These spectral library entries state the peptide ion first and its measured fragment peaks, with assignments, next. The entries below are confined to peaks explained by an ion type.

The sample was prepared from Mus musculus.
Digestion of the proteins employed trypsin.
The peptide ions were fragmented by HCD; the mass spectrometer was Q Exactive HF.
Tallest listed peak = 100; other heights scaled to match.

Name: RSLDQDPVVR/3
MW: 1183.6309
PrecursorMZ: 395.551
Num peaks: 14
101.071 27 immonium Q
112.087 11 immonium R-NH3
175.119 27 y1
235.658 47 y4++
244.141 11 b2
257.161 11 y2-NH3
274.187 14 y2
329.230 11 a3
357.225 29 b3
373.254 32 y3
470.308 100 y4
472.250 82 b4
600.310 19 b5
715.333 18 b6
ID confidence: almost certain, 99%